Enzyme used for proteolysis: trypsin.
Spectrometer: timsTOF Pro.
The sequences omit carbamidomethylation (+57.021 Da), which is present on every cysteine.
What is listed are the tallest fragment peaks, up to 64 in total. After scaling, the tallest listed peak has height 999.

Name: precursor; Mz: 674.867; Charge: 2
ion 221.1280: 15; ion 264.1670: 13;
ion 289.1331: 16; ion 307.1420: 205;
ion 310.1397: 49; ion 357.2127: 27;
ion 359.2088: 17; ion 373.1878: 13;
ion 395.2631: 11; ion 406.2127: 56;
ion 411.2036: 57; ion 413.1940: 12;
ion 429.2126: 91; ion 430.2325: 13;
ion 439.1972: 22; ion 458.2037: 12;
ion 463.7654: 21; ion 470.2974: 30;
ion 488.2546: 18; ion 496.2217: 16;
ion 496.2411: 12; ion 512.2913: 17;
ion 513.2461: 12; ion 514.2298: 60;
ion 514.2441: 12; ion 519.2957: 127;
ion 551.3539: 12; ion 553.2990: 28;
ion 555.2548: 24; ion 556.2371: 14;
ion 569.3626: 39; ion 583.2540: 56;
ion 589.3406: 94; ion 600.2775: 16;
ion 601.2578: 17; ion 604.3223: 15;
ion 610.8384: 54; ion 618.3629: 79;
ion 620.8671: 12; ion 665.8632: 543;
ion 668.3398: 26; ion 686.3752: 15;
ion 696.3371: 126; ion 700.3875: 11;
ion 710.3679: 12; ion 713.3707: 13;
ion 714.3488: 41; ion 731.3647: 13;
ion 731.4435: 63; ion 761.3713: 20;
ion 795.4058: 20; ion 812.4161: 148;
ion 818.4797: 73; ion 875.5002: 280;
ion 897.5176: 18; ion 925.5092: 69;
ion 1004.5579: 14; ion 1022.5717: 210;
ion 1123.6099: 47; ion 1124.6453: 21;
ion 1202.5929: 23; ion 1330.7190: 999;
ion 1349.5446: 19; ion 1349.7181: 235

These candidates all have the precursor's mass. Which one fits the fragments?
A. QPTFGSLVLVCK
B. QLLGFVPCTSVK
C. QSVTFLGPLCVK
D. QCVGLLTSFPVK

A fits best. Count of matched b and y ions: 11 for A, 1 for B, 3 for C and 1 for D.

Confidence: high
Peak labels: y2-H2O = 289.13, y2 = 307.14, b3-NH3 = 310.14, internal GSLV = 357.21, internal LVC = 373.19, y3 = 406.21, b5-H2O = 513.25, b5-NH3 = 514.23, y4 = 519.30, y10-H2O²⁺ = 553.30, b6-H2O = 600.28, b6-NH3 = 601.26, y11²⁺ = 610.84, y5 = 618.36, parent-H2O²⁺ = 665.86, b7-H2O = 713.37, b7-NH3 = 714.35, b7 = 731.36, y6 = 731.44, b8-H2O = 812.42, y7 = 818.48, y8 = 875.50, b9-H2O = 925.51, y9-H2O = 1004.56, y9 = 1022.57, y10 = 1123.61